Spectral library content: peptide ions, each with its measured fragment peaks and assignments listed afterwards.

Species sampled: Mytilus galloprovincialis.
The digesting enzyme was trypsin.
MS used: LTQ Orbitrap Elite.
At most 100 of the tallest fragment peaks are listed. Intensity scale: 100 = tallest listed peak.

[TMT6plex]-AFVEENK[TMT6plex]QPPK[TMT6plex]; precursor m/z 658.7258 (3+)
(100.016 3);
(101.291 3);
(104.505 3);
(110.071 7);
(110.670 3);
(115.207 3);
(117.526 3);
(119.454 3);
(120.624 3);
(124.385 3);
(135.207 4);
(148.388 3);
(159.172 3);
(161.494 3);
(163.512 4);
(164.604 3);
(164.701 3);
(168.948 3);
(173.149 4);
(174.503 3);
(175.120 6);
(181.014 3);
(181.333 3);
(184.717 3);
(186.154 3);
(188.159 4);
(190.681 3);
(228.323 3);
(230.170 55) [intact tag];
(248.181 4);
(248.912 3);
(249.982 3);
(253.242 77);
(257.255 77);
(261.269 100);
(273.213 7) [a1];
(278.446 3);
(301.209 11) [b1];
(308.345 3);
(316.325 3);
(317.425 3);
(326.591 3);
(354.793 4);
(369.246 4);
(376.276 16) [y1];
(395.946 4);
(413.253 4);
(429.089 4);
(448.277 13) [b2];
(462.971 4);
(473.329 18) [y2];
(547.342 7) [b3];
(563.943 4);
(563.985 4);
(570.381 31) [y3];
(597.748 4);
(604.577 4);
(614.342 4);
(639.085 6);
(666.344 7);
(723.280 5);
(805.426 8) [b5];
(837.459 5);
(874.462 8);
(882.765 5);
(919.470 5) [b6];
(936.496 7);
(949.118 5);
(1074.560 7);
(1136.640 7);
(1159.677 6);
(1220.179 5);
(1246.661 6);
(1250.665 5);
(1291.295 5);
(1299.506 6);
(1333.393 6);
(1367.405 6);
(1404.776 6) [b8];
(1418.576 6);
(1436.741 6);
(1436.925 6);
(1499.839 6);
(1519.057 6);
(1565.061 6);
(1616.746 8);
(1813.952 7);
(1862.928 7)
Estimated probability: 0.99

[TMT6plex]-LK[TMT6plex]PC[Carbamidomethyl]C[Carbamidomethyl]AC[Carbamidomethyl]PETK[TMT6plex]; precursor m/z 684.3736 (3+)
(110.071 4);
(133.043 5) [imm C(cam)];
(173.149 2);
(175.156 3);
(186.153 2);
(188.159 5);
(199.108 2);
(227.102 4);
(230.170 60) [intact tag];
(232.074 2);
(253.242 63);
(255.249 5);
(257.255 76);
(258.090 2);
(259.262 5);
(259.274 100);
(315.260 10) [a1];
(320.197 2);
(327.112 2);
(330.269 3);
(343.254 10) [b1];
(350.760 3) [b2^2+];
(351.312 4);
(360.282 4);
(376.276 14) [y1];
(386.258 2);
(387.133 2) [int(C[Carbamidomethyl]PE)];
(416.306 2);
(418.121 3) [int(PC[Carbamidomethyl]C[Carbamidomethyl])];
(429.087 2);
(444.316 33);
(465.302 2);
(471.350 2);
(477.323 22) [y2];
(489.158 3) [int(PC[Carbamidomethyl]C[Carbamidomethyl]A)];
(514.391 2);
(517.399 2);
(537.267 3);
(542.386 4);
(543.386 12);
(546.293 3);
(546.391 3);
(548.302 2);
(558.174 2);
(588.353 4) [y3-18];
(594.835 2) [b6^2+];
(606.365 13) [y3];
(621.192 3);
(636.337 2);
(659.389 2);
(672.517 4) [a2];
(674.851 5) [b7^2+];
(699.508 2);
(700.512 16) [b2];
(703.418 68) [y4];
(818.416 2);
(846.419 3) [y5-17];
(863.449 17) [y5];
(890.458 2);
(931.499 2);
(934.488 9) [y6];
(947.496 8);
(947.991 13);
(957.589 2) [b4];
(978.444 3);
(1003.536 2);
(1005.537 2);
(1026.615 4);
(1029.776 4);
(1031.534 3);
(1089.622 13);
(1089.784 4);
(1095.520 2);
(1117.619 9) [b5];
(1160.668 10) [a6];
(1162.556 2);
(1163.571 10);
(1165.576 2);
(1188.660 3) [b6];
(1189.653 7);
(1191.560 5);
(1194.469 3);
(1254.533 4);
(1320.684 22);
(1348.682 6) [b7];
(1351.601 22) [y9];
(1353.596 5);
(1479.150 2);
(1552.708 4);
(1665.820 2);
(1674.369 2);
(1708.859 6) [y10];
(1734.847 4);
(1735.824 3);
(1736.855 14);
(1738.848 2);
(1739.821 2);
(1740.846 2);
(1742.853 7);
(1982.044 2)
Estimated probability: 0.99

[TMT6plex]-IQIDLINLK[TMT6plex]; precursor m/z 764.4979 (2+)
(107.357 2);
(110.071 2);
(111.605 2);
(115.174 2);
(120.081 4);
(120.674 2);
(138.192 2);
(148.812 2);
(158.130 2);
(160.939 2);
(173.150 3);
(175.119 3);
(176.160 2);
(178.510 2);
(186.153 3);
(187.531 2);
(188.160 4);
(188.700 2);
(188.855 2);
(188.868 2);
(194.808 2);
(199.180 3);
(207.950 2);
(216.850 2);
(229.167 2);
(230.170 75) [intact tag];
(239.225 2);
(239.279 2);
(246.963 2);
(253.007 3);
(253.242 78);
(257.255 100);
(261.269 61);
(294.715 2);
(300.289 2);
(303.743 2);
(315.259 18) [a1];
(320.341 3);
(338.752 3);
(339.167 3);
(342.962 2);
(343.254 23) [b1];
(349.306 4);
(350.717 2);
(357.178 4) [int(QID)];
(376.275 16) [y1];
(379.828 3);
(452.849 3);
(456.339 5);
(471.313 30) [b2];
(484.118 2);
(489.360 4) [y2];
(505.905 3);
(554.874 3);
(556.402 5) [a3];
(569.427 3);
(572.838 3);
(584.398 5) [b3];
(603.402 18) [y3];
(616.938 3);
(675.322 3);
(676.385 5);
(698.422 3);
(699.424 44) [b4];
(716.487 8) [y4];
(756.261 3);
(756.964 3);
(783.446 3);
(783.624 3);
(809.784 5);
(812.507 30) [b5];
(829.566 18) [y5];
(925.594 22) [b6];
(944.596 12) [y6];
(1039.629 16) [b7];
(1057.684 5) [y7];
(1152.708 7) [b8];
(1185.739 13) [y8];
(1227.378 4);
(1353.848 5);
(1354.831 11);
(1369.854 5);
(1370.869 27);
(1372.864 22);
(1421.179 5);
(1449.355 4);
(1479.641 4);
(1502.898 6)
Estimated probability: 0.99

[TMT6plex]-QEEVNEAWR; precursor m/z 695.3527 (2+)
(101.071 4) [imm Q];
(102.055 6) [imm E];
(112.087 5) [imm R-17];
(120.081 5);
(143.118 13);
(146.861 2);
(158.092 5) [y1-17];
(159.092 25) [imm W];
(168.066 3);
(175.119 30) [y1];
(203.103 14);
(212.068 2);
(212.103 4);
(230.128 3);
(230.170 21) [intact tag];
(231.098 15);
(232.349 2);
(244.093 3);
(251.247 42);
(252.338 2);
(257.255 50);
(258.125 3);
(259.093 6);
(259.261 3);
(259.275 56);
(277.118 2);
(283.123 3);
(307.766 2);
(315.131 3) [int(NEA)];
(327.145 3);
(330.234 6) [a1];
(343.163 2) [int(EVN)];
(358.229 10) [b1];
(360.140 6);
(361.199 6) [y2];
(368.795 3);
(376.275 4);
(410.278 2);
(413.214 4);
(425.141 3);
(430.243 5);
(432.235 14) [y3];
(432.271 2);
(459.279 3) [a2];
(487.270 10) [b2];
(502.852 2);
(514.505 2);
(527.259 2);
(537.749 2);
(571.262 2);
(586.966 2);
(588.320 4) [a3];
(615.701 3);
(616.313 29) [b3];
(641.337 24);
(658.289 4) [y5-17];
(665.768 3);
(675.322 4) [y5];
(687.334 9);
(703.793 3);
(706.373 3);
(715.382 21) [b4];
(722.740 3);
(732.411 3);
(752.370 4);
(764.371 2);
(769.393 6);
(774.390 13) [y6];
(829.425 33) [b5];
(829.733 2);
(882.476 7);
(890.789 3);
(896.286 3);
(903.432 10) [y7];
(930.475 7) [a6];
(954.064 2);
(958.467 29) [b6];
(984.484 3);
(1001.513 4) [a7];
(1012.487 4) [b7-17];
(1029.509 9) [b7];
(1032.472 17) [y8];
(1053.565 3);
(1065.100 4);
(1138.715 3);
(1143.529 3);
(1160.534 9);
(1214.551 9);
(1215.554 10);
(1217.547 15);
(1231.567 21);
(1232.571 100);
(1234.577 25);
(1280.023 4);
(1315.857 3);
(1331.823 4);
(1352.975 3);
(1369.282 4);
(1376.559 4);
(1381.222 3)
Estimated probability: 0.99